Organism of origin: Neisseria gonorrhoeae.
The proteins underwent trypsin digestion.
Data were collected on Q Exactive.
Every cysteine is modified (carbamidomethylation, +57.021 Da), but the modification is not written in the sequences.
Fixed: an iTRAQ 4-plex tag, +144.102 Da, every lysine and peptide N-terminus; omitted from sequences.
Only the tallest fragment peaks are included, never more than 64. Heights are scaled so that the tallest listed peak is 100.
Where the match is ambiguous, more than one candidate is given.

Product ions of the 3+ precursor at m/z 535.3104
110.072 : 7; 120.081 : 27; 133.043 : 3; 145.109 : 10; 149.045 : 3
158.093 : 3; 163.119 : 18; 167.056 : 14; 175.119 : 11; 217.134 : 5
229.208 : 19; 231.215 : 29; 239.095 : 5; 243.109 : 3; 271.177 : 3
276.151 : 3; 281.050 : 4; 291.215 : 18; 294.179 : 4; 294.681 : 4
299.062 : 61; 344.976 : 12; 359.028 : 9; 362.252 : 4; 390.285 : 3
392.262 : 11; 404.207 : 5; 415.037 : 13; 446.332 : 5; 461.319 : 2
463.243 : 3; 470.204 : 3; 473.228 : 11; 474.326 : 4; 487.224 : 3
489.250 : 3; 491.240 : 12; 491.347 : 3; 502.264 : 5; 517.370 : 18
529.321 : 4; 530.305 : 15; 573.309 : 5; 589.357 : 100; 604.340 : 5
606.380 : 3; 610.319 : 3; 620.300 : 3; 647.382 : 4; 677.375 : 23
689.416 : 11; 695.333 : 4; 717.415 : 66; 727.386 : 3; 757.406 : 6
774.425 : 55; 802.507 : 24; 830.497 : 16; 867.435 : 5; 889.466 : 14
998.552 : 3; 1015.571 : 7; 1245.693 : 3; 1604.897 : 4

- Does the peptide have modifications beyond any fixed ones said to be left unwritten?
  The answer is no.

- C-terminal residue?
  It is arginine (R).

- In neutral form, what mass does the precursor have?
  That works out to 1602.909 Da: (m/z − 1.00728) × 3.

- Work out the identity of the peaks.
  imm(F) at 120.081, whole tag at 145.109, y1-NH3 at 158.093, y1 at 175.119, int(GNA) at 243.109, y2-NH3 at 271.177, a2 at 446.332, b2 at 474.326, y5 at 530.305, b3 at 589.357, y6 at 677.375, a4 at 689.416, b4 at 717.415, y7-NH3 at 757.406, y7 at 774.425, a5 at 802.507, b5 at 830.497, y9-NH3 at 998.552, y9 at 1015.571, b9 at 1245.693

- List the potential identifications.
  GKDQLPFGNAIR (confidence 99%)

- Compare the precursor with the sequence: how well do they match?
  The calculated m/z equals 535.3101; accordingly, the error equals +0.5 ppm.

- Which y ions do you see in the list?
  y1, y5, y6, y7 and y9.

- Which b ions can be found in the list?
  b2, b3, b4, b5 and b9.